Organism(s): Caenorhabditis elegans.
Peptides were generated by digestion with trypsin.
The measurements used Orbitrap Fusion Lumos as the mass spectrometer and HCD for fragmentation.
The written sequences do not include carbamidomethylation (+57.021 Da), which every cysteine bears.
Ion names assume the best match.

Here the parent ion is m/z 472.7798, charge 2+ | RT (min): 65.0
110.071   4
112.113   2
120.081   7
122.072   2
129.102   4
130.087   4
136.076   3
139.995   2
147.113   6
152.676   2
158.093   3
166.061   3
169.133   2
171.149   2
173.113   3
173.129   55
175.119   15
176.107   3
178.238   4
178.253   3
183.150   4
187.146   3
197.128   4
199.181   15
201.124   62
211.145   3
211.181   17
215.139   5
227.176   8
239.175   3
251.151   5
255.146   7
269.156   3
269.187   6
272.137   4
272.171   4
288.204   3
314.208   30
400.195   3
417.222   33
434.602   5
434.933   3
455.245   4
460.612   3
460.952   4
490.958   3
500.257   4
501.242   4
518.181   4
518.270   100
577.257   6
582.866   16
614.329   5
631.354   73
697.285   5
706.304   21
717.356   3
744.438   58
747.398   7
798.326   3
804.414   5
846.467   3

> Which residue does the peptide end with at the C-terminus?
Arginine, written R.

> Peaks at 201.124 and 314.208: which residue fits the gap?
The match is leucine or isoleucine (L/I): gap 113.084, residue mass 113.084.

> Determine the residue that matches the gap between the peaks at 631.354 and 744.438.
The separation is 113.084, consistent with leucine or isoleucine (L/I) at residue mass 113.084.

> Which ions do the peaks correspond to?
y1 +R	175.119
y4 +GAN	417.222
y5 +T	518.270
y6 +I	631.354
y7 +L	744.438
b2 +SL	201.124
b3 +L	314.208
y1-NH3	158.093
y2-NH3	272.137
y4-NH3	400.195
y5-H2O	500.257
y5-NH3	501.242
y6-NH3	614.329
a2	173.129
internal IT-CO	187.146
internal IT-H2O	197.128
internal LL-CO	199.181
internal IT	215.139
internal LL	227.176

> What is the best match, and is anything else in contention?
SLLITGANR
How sure: high, 98%

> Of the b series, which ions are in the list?
b2 and b3.

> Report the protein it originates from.
DeHydrogenases, Short chain (CELE_F20G2.2, Q93545), residues 5 to 13; it is shared, with other genes numbering 2.

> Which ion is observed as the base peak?
At m/z 518.270: y5, corresponding to the last 5 residues (TGANR), charge 1+.

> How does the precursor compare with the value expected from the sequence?
The calculated value is m/z 472.7798, and the resulting error is 0.0 ppm.